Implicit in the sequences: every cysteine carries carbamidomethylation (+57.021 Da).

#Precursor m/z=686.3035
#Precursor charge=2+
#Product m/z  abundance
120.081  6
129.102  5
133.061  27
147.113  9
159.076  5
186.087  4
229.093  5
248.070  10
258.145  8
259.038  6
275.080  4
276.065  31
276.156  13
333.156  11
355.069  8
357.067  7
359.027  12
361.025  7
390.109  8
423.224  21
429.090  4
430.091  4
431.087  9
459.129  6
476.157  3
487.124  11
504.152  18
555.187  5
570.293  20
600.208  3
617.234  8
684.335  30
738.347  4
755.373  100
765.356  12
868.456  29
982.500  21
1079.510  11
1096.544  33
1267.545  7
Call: DCNNIANFFEK
Assignment confidence: secure
Mods: only the fixed ones | Elemental formula: C59H86N16O20S | Monoisotopic mass: 1370.5925 Da | Share of listed intensity explained: 78% | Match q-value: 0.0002 | Protein match: Serine/threonine-protein kinase RIO3 (LOC113503675, A0A7E5WN18) | Protein's organism: Trichoplusia ni | Precursor neutral mass: 1370.592 Da
Fragment matches:
120.081	immonium F
129.102	y1-18
147.113	y1
186.087	int. AN
229.093	int. NN
248.070	a2
258.145	y2-18
275.080	int. CN
276.065	b2
276.156	y2
333.156	int. ANF
390.109	b3
423.224	y3
476.157	a4
487.124	b4-17
504.152	b4
570.293	y4
600.208	b5-17
617.234	b5
684.335	y5
738.347	y6-17
755.373	y6
868.456	y7
982.500	y8
1079.510	y9-17
1096.544	y9

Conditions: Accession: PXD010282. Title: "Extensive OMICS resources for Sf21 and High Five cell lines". The study covers Spodoptera frugiperda and Trichoplusia ni. Sample conditions: strain: High Five; material: cells; extract: tryptic peptides, high pH reversed-phase prefractionated; method: MaxQuant Andromeda peak list, HCD FTMS. Enzyme used for proteolysis: trypsin. The peak lists were processed by MaxQuant, which moves fragments of known charge to their 1+ m/z.